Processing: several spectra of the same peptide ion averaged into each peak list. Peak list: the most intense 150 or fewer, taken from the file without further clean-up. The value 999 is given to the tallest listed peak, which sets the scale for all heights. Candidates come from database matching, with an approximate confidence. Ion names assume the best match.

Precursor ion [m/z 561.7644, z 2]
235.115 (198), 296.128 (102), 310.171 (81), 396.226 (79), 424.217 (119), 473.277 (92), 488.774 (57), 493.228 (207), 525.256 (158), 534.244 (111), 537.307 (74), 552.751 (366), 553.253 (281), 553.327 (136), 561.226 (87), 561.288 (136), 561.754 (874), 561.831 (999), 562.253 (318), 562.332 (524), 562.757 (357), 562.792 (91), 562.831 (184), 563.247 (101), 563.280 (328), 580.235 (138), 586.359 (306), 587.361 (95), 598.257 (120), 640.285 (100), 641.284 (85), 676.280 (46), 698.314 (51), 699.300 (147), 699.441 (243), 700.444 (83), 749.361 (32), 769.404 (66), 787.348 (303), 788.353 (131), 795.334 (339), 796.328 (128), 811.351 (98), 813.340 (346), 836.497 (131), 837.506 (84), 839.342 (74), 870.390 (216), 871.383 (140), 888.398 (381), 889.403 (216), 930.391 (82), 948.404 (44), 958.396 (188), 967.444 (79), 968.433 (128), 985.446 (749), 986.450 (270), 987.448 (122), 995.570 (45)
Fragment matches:
- 310.171: y2
- 424.217: y3
- 525.256: y4
- 640.285: y5
- 787.348: y6
- 888.398: y7
- 985.446: y8
- 493.228: y8++
- 235.115: b2
- 598.257: b5
- 699.300: b6
- 813.340: b7
- 870.390: y7-H2O
- 967.444: y8-H2O
- 968.433: y8-NH3
- 580.235: b5-H2O
- 795.334: b7-H2O
- 958.396: b8-H2O
- 552.751: prec-H2O++
- 561.754: prec++
- 676.280: PTFDTN internal
- 553.253: prec-H2O++ isotope
- 562.253: prec++ isotope
- 562.757: prec++ 2nd isotope
- 641.284: y5 isotope
- 788.353: y6 isotope
- 796.328: b7-H2O isotope
- 871.383: y7-H2O isotope
- 889.403: y7 isotope
- 986.450: y8 isotope
- 987.448: y8 2nd isotope
Matches:
1. HPTFDTNYK (99%)
Chemical formula: C51H71N13O16 | Calculated monoisotopic mass: 1121.5142 Da | Explained intensity: 62% | Bonds covered: 7 of 8 | Order not shown by the fragments: Y8-K9

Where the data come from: Derived from Zea mays. The experiment used CID for fragmentation.